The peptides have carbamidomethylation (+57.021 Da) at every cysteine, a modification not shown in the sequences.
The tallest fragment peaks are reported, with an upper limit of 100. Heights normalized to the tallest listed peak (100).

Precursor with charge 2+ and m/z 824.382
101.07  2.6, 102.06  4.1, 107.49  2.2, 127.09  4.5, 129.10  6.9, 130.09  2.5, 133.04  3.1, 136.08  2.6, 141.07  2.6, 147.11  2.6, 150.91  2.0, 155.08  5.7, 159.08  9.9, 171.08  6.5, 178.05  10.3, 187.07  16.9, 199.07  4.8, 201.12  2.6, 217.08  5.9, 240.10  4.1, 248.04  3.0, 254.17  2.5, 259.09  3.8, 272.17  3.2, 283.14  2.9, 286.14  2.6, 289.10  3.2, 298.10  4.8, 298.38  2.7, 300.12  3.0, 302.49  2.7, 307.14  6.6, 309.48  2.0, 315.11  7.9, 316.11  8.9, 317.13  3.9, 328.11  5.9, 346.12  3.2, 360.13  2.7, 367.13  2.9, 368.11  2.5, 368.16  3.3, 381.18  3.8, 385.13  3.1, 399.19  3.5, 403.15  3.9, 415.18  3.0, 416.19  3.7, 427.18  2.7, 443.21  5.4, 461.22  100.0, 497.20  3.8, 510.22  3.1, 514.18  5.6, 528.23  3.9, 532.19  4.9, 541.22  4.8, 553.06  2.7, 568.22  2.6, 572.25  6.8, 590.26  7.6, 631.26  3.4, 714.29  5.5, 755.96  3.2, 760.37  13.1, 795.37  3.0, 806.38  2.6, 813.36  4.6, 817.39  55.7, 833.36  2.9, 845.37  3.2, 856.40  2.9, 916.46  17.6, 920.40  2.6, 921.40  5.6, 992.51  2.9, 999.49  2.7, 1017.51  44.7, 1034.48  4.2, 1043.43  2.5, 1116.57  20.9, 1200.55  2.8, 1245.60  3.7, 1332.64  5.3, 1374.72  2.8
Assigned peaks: 147.11 = y1 +K; 307.14 = y2 +C; 461.22 = y4 +PG; 590.26 = y5 +E; 760.37 = y7 +GL; 817.39 = y8 +G; 916.46 = y9 +V; 1017.51 = y10 +T; 1116.57 = y11 +V; 1332.64 = y13 +SE; 187.07 = b2 +GE; 316.11 = b3 +E; 403.15 = b4 +S; 532.19 = b5 +E; 631.26 = b6 +V; 129.10 = y1-H2O; 130.09 = y1-NH3; 443.21 = y4-H2O; 572.25 = y5-H2O; 999.49 = y10-H2O; 298.10 = b3-H2O; 385.13 = b4-H2O; 514.18 = b5-H2O; 714.29 = b7-H2O; 813.36 = b8-H2O; 159.08 = a2; 127.09 = internal PG-CO; 155.08 = internal PG; 199.07 = internal ES-H2O; 201.12 = internal VT; 217.08 = internal ES; 259.09 = internal EE; 315.11 = internal PGC; 328.11 = internal EES-H2O; 346.12 = internal EES; 102.06 = E immonium; 133.04 = C(cam) immonium
Peptide call: GEESEVTVGGLEPGCK [99%]
Source protein: Tenascin-X (TNXB, P22105); Protein positions: 3000-3015; Order not shown by the fragments: G1-E2, G10-L11, P13-G14

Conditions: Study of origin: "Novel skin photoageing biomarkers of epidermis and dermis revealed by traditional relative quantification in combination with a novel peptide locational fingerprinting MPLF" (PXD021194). The sample was prepared from Homo sapiens. Digested with trypsin. Mass spectrometer used: Q Exactive.